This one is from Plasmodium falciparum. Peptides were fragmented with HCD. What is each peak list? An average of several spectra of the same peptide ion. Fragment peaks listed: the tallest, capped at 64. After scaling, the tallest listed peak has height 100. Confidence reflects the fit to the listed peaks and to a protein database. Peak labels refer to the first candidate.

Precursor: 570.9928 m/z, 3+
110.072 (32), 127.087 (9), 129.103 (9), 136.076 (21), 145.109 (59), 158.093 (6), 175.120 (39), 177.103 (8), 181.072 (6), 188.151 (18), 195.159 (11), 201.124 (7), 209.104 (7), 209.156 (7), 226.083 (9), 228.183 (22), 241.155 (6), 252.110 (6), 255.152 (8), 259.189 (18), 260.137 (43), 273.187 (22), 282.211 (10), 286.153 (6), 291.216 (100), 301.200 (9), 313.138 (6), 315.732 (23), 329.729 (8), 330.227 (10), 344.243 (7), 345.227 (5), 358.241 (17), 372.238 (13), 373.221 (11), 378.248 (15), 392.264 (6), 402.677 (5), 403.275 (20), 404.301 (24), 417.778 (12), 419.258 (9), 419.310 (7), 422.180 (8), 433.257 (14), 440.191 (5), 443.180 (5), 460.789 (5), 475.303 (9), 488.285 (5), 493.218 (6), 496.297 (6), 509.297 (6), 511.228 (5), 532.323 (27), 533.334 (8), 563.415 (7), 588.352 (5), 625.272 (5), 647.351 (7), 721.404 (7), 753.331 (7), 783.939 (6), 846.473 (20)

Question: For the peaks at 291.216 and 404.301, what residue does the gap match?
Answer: The residue mass of leucine or isoleucine (L/I) is 113.084, which matches the gap of 113.085.

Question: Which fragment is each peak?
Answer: 291.216 y1 | 404.301 y2 | 846.473 y6 | 588.352 y8²⁺ | 260.137 b1 | 373.221 b2 | 433.257 b5²⁺ | 345.227 a2 | 443.180 internal PSEE | 136.076 immonium Y | 145.109 intact tag

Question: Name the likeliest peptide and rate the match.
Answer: [+144.1021]-DLYGK[+144.1021]PSEELK[+144.1021]
Confidence in the match: 99%
Other candidates: none found

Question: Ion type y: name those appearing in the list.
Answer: y1, y2, y6 and y8.

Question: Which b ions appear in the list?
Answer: b1, b2 and b5.